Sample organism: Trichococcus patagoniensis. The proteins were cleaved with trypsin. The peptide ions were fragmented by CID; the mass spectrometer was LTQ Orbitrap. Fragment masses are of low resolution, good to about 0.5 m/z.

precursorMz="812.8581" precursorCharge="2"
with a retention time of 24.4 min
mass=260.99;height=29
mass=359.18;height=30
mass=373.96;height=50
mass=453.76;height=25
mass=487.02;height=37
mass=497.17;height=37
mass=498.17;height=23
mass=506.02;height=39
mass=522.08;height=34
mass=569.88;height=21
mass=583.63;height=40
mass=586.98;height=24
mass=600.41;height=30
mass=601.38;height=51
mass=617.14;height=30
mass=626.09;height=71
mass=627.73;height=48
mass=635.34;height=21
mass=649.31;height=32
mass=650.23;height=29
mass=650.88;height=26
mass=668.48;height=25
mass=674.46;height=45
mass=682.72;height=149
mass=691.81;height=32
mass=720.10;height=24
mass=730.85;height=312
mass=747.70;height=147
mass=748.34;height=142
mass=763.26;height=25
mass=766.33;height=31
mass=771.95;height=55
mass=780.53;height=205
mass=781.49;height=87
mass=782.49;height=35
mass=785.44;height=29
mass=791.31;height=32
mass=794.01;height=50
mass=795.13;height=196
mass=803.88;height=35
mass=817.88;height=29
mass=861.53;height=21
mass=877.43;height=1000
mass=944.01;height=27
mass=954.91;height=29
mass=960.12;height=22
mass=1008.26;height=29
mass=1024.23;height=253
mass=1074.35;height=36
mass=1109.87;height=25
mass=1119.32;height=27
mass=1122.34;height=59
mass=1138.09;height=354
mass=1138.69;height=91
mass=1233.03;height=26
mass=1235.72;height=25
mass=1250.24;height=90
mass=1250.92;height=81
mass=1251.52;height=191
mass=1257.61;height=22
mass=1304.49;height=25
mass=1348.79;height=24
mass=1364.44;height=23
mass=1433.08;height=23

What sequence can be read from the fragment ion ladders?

The precursor's neutral mass is 1623.702 Da, given m/z 812.8581 and charge 2+.

For the y series, read from the C-terminus and start from water plus a proton (19.018):
y(n) 522.08: +503.06 = residues not identified by this step
y(n) 780.53: +258.45 = a mass that would fit E + E
y(n) 877.43: +96.90 = P
y(n) 1024.23: +146.80 = a mass that would fit F, or M(+15.99)
y(n) 1138.09: +113.86 = N
y(n) 1251.52: +113.43 = L/I
Final y -> MH+: 373.19 = residues not identified by this step

Reading the b ions from the N-terminus, with a proton (1.007) as the start:
b2 260.99: +259.98 = a gap consistent with E + M, or F + L/I, or L/I + M(+15.99), or P + Y
b(n) 601.38: +340.39 = residues not identified by this step
b(n) 748.34: +146.96 = a mass that would fit F, or M(+15.99)
b(n) 1250.24: +501.90 = residues not identified by this step
Step from the last b ion to MH+ less water: 356.46 = residues not identified by this step

Given the precursor mass, the b ion at 260.99 and the y ion at 1251.52 break bonds that are 113.21 apart: L/I
Given the precursor mass, the b ion at 1250.24 and the y ion at 522.08 break bonds that are 146.60 apart: a mass that would fit F, or M(+15.99)

The steps fix (259.98 Da)LLN(146.96 Da)P(258.45 Da)(146.60 Da)(356.46 Da), where a mass stands for residues that they leave open. I and L are not distinguished.

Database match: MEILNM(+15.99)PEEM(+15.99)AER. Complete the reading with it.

259.98 Da is ME, whose residues add up to 260.083.
146.96 Da is M(+15.99), whose residues add up to 147.035.
258.45 Da is EE, whose residues add up to 258.085.
146.60 Da is M(+15.99), whose residues add up to 147.035.
356.46 Da is AER, whose residues add up to 356.181.
Total: 1623.694 Da calculated, 1623.702 Da from the precursor.

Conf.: 99%
Peak assignments: b2 260.99, y4 522.08, y9++ 569.88, b5 601.38, y11++ 682.72, y12++ 747.70, b6 748.34, y6-NH3 763.26, y6 780.53, y6 isotope 781.49, precursor-H2O++ 803.88, y7 877.43, y8 1024.23, y9 1138.09, b10 1250.24, y10 1251.52, b11-NH3 1304.49